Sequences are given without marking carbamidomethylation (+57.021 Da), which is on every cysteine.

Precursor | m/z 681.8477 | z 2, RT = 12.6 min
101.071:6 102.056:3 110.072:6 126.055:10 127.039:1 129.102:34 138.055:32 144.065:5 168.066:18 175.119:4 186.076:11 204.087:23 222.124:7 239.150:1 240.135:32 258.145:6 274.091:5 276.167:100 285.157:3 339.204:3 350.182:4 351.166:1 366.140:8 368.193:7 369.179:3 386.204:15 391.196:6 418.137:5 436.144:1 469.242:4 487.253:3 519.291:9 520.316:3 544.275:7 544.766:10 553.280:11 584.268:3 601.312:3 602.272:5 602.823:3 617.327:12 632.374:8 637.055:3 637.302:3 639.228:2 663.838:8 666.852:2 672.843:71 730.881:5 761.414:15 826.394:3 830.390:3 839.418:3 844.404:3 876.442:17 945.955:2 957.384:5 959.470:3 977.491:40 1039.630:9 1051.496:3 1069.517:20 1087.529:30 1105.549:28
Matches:
  EKQTDEIKDTR, 99%
Mods: none; Calculated monoisotopic mass: 1361.6787 Da; Precursor mass error: +1.6 ppm; Protein match: Alpha-S1-casein (CSN1S1, P47710); Taxon: Homo sapiens; Neutral mass: 1361.681 Da; Residues the ladder does not order: none
Ions assigned:
101.071 6 imm(Q)
102.056 3 a1
110.072 6 ?
126.055 10 ?
127.039 1 ?
129.102 34 ?
138.055 32 ?
144.065 5 ?
168.066 18 ?
175.119 4 y1
186.076 11 ?
204.087 23 ?
222.124 7 ?
239.150 1 ?
240.135 32 b2-H2O
258.145 6 b2
274.091 5 ?
276.167 100 y2
285.157 3 ?
339.204 3 ?
350.182 4 ?
351.166 1 ?
366.140 8 ?
368.193 7 b3-H2O
369.179 3 b3-NH3
386.204 15 b3
391.196 6 y3
418.137 5 ?
436.144 1 ?
469.242 4 b4-H2O
487.253 3 b4
519.291 9 y4
520.316 3 ?
544.275 7 b9++
544.766 10 y9-NH3++
553.280 11 y9++
584.268 3 b5-H2O
601.312 3 ?
602.272 5 b5
602.823 3 ?
617.327 12 y10++
632.374 8 y5
637.055 3 ?
637.302 3 ?
639.228 2 ?
663.838 8 ?
666.852 2 ?
672.843 71 prec-H2O++
730.881 5 ?
761.414 15 y6
826.394 3 b7-H2O
830.390 3 ?
839.418 3 ?
844.404 3 b7
876.442 17 y7
945.955 2 ?
957.384 5 ?
959.470 3 y8-H2O
977.491 40 y8
1039.630 9 ?
1051.496 3 ?
1069.517 20 b9-H2O
1087.529 30 b9
1105.549 28 y9

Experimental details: The sample derives from Homo sapiens. Sample conditions: material: breast milk. Digestion enzyme: trypsin. How were the ions fragmented? By HCD.